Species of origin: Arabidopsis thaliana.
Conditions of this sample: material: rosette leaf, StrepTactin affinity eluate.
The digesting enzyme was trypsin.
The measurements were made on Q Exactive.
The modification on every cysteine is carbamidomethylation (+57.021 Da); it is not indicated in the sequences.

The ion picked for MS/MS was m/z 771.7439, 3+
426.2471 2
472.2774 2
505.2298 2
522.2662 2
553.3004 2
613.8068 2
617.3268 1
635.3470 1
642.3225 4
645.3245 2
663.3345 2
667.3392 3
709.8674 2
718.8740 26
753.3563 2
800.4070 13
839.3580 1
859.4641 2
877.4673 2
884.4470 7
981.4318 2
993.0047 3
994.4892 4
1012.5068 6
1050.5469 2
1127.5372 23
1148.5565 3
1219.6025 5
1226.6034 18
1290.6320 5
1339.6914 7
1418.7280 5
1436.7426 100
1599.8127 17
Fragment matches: 426.25 = y4; 642.32 = y6 +SE; 884.45 = y8 +IE; 1012.51 = y9 +Q; 1127.54 = y10 +D; 1226.60 = y11 +V; 613.81 = y11++; 1339.69 = y12 +L; 1436.74 = y13 +P; 718.87 = y13++; 1599.81 = y14 +Y; 800.41 = y14++; 877.47 = b8; 753.36 = y7-H2O; 994.49 = y9-H2O; 1418.73 = y13-H2O; 709.87 = y13-H2O++; 859.46 = b8-H2O; 553.30 = internal-PLVDQ
Possible peptides:
- TLLGESLYPLVDQIESEHAAK (very likely, 90%)
Mods: none
Chemical formula: C103H165N25O35
Matched intensity: 87%
Bonds covered: 9 of 20
Measured neutral mass: 2312.210 Da